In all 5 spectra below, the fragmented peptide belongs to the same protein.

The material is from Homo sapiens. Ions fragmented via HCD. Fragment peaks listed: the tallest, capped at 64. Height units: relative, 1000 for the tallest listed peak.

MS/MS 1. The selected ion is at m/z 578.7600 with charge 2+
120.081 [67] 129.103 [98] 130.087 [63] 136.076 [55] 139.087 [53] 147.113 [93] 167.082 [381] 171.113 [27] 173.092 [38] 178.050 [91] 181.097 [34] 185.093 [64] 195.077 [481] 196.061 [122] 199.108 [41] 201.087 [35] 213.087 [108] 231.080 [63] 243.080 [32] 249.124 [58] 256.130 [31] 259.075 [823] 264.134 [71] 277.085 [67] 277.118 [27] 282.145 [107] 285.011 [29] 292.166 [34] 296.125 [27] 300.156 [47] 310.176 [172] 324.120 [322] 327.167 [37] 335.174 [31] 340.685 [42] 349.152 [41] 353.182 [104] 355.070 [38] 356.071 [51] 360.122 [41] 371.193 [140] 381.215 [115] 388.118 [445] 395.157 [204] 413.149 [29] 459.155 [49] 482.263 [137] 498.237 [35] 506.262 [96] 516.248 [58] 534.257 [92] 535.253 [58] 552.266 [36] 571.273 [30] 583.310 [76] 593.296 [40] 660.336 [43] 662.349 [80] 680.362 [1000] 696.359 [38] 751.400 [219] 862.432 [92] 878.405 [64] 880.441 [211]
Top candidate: EM(+15.99)EAPTTAYK
How sure: 90%
Also possible: none
Ions assigned: 129.103 = y1-H2O, 130.087 = y1-NH3, 136.076 = imm Y, 147.113 = y1, 171.113 = int PT-CO, 173.092 = int TA, 181.097 = int PT-H2O, 199.108 = int PT, 201.087 = int EA, 213.087 = b2-CH4SO, 259.075 = b2-H2O, 277.085 = b2, 282.145 = int PTT-H2O, 292.166 = y2-H2O, 300.156 = int PTT, 310.176 = y2, 340.685 = y6^2, 371.193 = int APTT, 381.215 = y3, 388.118 = b3-H2O, 459.155 = b4-H2O, 482.263 = y4, 534.257 = int PTTAY, 583.310 = y5, 662.349 = y6-H2O, 680.362 = y6, 751.400 = y7, 862.432 = y8-H2O, 880.441 = y8

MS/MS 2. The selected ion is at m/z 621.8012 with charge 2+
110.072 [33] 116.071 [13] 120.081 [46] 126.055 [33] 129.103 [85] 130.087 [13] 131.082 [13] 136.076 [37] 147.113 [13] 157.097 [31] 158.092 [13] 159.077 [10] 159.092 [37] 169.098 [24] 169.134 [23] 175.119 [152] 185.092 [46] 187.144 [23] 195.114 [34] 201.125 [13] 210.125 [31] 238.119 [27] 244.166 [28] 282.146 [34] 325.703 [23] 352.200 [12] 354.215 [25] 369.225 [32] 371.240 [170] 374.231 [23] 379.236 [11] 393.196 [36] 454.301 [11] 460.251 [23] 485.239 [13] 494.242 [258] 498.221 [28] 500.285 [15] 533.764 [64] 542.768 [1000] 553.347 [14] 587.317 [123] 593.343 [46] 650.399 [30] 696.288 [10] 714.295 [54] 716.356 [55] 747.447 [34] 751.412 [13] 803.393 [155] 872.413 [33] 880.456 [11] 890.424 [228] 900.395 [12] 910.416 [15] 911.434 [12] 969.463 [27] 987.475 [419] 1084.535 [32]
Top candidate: GTPPSSESEPVR
How sure: 99%
Also possible: none
Ions assigned: 131.082 = a2, 157.097 = int PS-CO, 158.092 = y1-NH3, 159.077 = b2, 175.119 = y1, 185.092 = int PS, 195.114 = int PP, 238.119 = b3-H2O, 282.146 = int PPS, 354.215 = y3-NH3, 371.240 = y3, 393.196 = y7-H2O^2, 485.239 = y9-H2O^2, 494.242 = y9^2, 498.221 = int PPSSE, 500.285 = y4, 533.764 = y10-H2O^2, 542.768 = y10^2, 587.317 = y5, 716.356 = y6, 803.393 = y7, 872.413 = y8-H2O, 890.424 = y8, 969.463 = y9-H2O, 987.475 = y9, 1084.535 = y10

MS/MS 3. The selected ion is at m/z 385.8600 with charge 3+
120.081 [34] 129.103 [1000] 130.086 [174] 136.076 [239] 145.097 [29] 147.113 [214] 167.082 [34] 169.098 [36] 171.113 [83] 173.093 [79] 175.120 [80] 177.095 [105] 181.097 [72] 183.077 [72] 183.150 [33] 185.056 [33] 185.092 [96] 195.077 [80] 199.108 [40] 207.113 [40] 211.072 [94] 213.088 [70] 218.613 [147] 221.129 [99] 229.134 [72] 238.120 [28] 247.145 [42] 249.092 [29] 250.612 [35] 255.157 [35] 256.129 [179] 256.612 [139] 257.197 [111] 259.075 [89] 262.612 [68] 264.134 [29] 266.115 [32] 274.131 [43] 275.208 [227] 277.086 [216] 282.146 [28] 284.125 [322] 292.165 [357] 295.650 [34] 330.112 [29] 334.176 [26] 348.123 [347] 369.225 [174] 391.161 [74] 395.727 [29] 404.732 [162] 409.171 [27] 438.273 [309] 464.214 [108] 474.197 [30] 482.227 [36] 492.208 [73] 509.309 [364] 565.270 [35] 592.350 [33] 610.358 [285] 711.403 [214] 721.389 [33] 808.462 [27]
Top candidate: M(+15.99)EAPTTAYKK
How sure: 90%
Also possible: none
Ions assigned: 129.103 = y1-H2O, 130.086 = y1-NH3, 136.076 = imm Y, 145.097 = int TA-CO, 147.113 = y1, 169.098 = int AP, 171.113 = int PT-CO, 173.093 = int TA, 181.097 = int PT-H2O, 199.108 = int PT, 213.088 = b2-CH4SO, 249.092 = a2, 255.157 = y4^2, 257.197 = y2-H2O, 259.075 = b2-H2O, 275.208 = y2, 277.086 = b2, 284.125 = b3-CH4SO, 292.165 = int YK, 330.112 = b3-H2O, 348.123 = b3, 395.727 = y7-H2O^2, 404.732 = y7^2, 438.273 = y3, 482.227 = b5-CH4SO, 509.309 = y4, 592.350 = y5-H2O, 610.358 = y5, 711.403 = y6, 808.462 = y7

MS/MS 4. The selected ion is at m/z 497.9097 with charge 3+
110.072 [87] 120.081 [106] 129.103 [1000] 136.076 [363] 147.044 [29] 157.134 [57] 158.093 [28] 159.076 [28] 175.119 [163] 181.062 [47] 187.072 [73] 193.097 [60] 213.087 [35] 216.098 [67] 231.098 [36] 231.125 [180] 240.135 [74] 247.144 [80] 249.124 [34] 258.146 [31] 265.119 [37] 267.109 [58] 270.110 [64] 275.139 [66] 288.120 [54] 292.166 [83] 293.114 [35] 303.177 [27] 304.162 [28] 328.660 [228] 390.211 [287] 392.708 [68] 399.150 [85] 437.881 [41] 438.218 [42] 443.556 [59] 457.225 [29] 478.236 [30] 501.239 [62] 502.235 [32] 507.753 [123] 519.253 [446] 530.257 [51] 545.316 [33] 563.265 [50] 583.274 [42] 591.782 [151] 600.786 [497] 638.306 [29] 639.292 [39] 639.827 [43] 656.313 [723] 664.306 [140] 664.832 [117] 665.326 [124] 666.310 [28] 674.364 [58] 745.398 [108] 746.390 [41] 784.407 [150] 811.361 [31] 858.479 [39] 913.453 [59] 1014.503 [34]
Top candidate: YKGETEKHESQR
How sure: 99%
Also possible: none
Ions assigned: 110.072 = imm H, 136.076 = imm Y, 158.093 = y1-NH3, 159.076 = int GE-CO, 175.119 = y1, 187.072 = int GE, 213.087 = int ET-H2O, 216.098 = int SQ, 231.098 = int ET, 240.135 = int EK-H2O, 258.146 = int EK, 267.109 = int HE, 270.110 = int GET-H2O, 275.139 = b2-NH3, 288.120 = int GET, 292.166 = b2, 303.177 = y2, 328.660 = y5^2, 390.211 = y3, 392.708 = y6^2, 443.556 = y11^3, 457.225 = y7^2, 501.239 = y4-H2O, 507.753 = y8^2, 519.253 = y4, 563.265 = y9-H2O^2, 591.782 = y10-H2O^2, 600.786 = y10^2, 638.306 = y5-H2O, 639.292 = y5-NH3, 656.313 = y5, 664.832 = y11^2, 784.407 = y6, 913.453 = y7, 1014.503 = y8

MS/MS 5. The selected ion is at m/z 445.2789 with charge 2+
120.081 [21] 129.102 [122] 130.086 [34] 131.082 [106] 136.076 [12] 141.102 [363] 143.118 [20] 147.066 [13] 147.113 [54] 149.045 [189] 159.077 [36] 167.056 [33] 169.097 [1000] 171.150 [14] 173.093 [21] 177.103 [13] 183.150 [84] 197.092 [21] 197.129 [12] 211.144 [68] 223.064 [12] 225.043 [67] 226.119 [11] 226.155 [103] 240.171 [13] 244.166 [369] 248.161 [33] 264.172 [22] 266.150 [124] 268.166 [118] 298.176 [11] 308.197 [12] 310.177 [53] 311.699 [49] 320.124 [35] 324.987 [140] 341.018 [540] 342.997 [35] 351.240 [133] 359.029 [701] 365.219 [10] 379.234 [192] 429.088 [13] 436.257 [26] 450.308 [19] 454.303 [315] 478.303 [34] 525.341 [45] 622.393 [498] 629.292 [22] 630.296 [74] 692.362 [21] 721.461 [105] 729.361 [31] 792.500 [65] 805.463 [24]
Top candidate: PAVPAPLPK
How sure: 99%
Also possible: none
Ions assigned: 129.102 = y1-H2O, 130.086 = y1-NH3, 141.102 = a2, 147.113 = y1, 169.097 = b2, 183.150 = int PL-CO, 197.129 = int VP, 211.144 = int PL, 226.155 = y2-H2O, 240.171 = a3, 244.166 = y2, 266.150 = int PAP, 268.166 = b3, 308.197 = int PLP, 311.699 = y6^2, 365.219 = b4, 379.234 = int PAPL, 436.257 = b5, 454.303 = y4, 525.341 = y5, 622.393 = y6, 721.461 = y7, 792.500 = y8

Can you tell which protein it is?
Hematopoietic lineage cell-specific protein (HCLS1, P14317).

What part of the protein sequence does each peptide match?
YKGETEKHESQR (177-188), EMEAPTTAYK (214-223), MEAPTTAYKK (215-224), PAVPAPLPK (288-296), GTPPSSESEPVR (307-318).

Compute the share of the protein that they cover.
Of the 486 residues in the protein, the peptides cover 44, or 9%.